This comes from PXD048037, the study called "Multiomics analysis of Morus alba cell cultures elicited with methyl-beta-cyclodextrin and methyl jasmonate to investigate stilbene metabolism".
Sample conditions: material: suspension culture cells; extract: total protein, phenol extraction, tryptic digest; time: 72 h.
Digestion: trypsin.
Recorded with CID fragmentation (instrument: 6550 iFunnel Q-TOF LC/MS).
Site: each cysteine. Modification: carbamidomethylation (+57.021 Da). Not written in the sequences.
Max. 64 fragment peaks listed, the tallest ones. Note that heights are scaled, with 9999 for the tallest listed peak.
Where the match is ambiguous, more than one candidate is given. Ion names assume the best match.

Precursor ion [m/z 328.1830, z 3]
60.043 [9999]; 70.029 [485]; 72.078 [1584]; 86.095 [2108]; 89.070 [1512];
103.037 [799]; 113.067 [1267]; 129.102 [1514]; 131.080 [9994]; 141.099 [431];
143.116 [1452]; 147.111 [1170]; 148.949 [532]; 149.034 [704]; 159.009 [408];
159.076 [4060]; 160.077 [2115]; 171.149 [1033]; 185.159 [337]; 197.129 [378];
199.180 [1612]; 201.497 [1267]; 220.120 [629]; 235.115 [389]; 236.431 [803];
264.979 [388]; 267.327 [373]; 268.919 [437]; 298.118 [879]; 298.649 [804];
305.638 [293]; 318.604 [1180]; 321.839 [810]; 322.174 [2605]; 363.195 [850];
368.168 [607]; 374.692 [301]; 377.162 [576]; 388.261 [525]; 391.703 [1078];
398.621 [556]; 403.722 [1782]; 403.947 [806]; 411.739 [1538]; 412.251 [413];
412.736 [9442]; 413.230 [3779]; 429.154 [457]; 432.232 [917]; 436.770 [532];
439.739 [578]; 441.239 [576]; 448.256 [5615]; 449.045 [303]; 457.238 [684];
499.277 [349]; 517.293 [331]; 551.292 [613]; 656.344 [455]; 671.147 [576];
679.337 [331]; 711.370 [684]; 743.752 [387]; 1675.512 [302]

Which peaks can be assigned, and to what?
  147.111 y1
  388.261 y3
  517.293 y4
  412.736 y7++
  448.256 y8++
  159.076 b2
  129.102 y1-H2O
  403.722 y7-H2O++
  439.739 y8-NH3++
  60.043 a1
  131.080 a2
  322.174 parent-H2O+++
  86.095 imm. L/I

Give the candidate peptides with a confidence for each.
1. SAGLHEQIK | 0.90

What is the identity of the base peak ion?
m/z 60.043 is due to a1, that is, the first residue (S), charge 1+, minus CO.

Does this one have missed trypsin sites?
There are none.

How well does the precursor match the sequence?
The calculated m/z comes out at 328.1821, for an error of +2.9 ppm.